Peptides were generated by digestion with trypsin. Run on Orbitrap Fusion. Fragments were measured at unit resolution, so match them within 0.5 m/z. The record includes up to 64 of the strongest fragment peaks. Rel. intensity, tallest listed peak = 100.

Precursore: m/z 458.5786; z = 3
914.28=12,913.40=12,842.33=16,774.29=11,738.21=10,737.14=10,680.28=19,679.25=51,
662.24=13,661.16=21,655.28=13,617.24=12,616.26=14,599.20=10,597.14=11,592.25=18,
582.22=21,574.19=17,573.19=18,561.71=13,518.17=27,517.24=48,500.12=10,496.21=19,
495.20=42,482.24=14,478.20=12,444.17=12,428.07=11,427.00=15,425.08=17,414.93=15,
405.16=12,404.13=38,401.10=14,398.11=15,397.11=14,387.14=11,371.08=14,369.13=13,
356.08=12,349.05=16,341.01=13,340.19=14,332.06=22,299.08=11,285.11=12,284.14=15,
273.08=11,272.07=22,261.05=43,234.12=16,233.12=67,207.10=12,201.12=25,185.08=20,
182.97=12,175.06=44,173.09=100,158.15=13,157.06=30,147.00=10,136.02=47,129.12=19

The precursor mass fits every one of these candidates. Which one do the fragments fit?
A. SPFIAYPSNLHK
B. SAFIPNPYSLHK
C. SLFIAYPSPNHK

(C)

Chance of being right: 99%
Ions assigned:
ion	m/z
Imm-Y	136.02
y1	147.00
a2	173.09
b2-18	182.97
b2	201.12
y2	284.14
y6^2	340.19
y3	398.11
y4-17	478.20
y4	495.20
y4 M+1	496.21
y5	582.22
y6	679.25
y6 M+1	680.28
y7	842.33
y8	913.40